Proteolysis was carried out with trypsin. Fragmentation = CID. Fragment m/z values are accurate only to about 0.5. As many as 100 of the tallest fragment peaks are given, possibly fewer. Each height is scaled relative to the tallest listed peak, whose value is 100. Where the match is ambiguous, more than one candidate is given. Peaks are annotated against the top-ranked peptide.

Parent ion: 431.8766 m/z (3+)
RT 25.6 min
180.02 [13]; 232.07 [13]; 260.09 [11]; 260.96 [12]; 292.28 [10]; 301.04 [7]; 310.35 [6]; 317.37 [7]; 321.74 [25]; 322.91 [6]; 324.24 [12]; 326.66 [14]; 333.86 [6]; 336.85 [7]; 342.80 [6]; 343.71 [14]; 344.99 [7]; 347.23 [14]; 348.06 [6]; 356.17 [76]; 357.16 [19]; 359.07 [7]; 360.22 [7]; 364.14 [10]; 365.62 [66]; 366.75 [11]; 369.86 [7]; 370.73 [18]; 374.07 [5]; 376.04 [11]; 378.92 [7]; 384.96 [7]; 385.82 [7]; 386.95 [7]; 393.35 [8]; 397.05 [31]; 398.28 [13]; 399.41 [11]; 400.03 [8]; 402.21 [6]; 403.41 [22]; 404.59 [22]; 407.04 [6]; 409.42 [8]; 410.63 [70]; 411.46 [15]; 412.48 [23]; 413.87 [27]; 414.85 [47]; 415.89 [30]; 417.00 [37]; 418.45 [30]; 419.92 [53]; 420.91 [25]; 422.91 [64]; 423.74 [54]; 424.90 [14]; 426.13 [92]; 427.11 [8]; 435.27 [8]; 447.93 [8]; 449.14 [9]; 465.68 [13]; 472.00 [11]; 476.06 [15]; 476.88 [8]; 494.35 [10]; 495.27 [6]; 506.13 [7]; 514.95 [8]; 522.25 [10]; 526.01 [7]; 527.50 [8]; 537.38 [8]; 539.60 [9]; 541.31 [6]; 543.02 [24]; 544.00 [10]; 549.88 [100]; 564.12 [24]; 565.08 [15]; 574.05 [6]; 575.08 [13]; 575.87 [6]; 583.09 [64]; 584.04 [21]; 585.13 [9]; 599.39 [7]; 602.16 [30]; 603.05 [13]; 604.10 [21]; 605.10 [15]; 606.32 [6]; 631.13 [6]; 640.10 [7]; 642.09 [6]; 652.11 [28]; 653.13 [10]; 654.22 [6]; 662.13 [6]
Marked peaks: 397.05 is y3 | 583.09 is y5 | 292.28 is y5^2 | 365.62 is y6^2 | 465.68 is y8^2 | 522.25 is y9^2 | 364.14 is b3 | 435.27 is b4 | 564.12 is b5 | 356.17 is b6^2 | 449.14 is b8^2 | 426.13 is precursor-H2O^3 | 584.04 is y5 iso1
Matches:
* IHIAEM(+15.99)GESYK 98%
Modifications: oxidation on M6 | Molecular formula: C56H88N14O19S | Theoretical neutral mass: 1292.6071 Da | Precursor mass error: +0.7 ppm | Intensity explained: 24% | Measured neutral mass: 1292.608 Da | Order taken from the database: I1-H2, G7-E8, S9-K11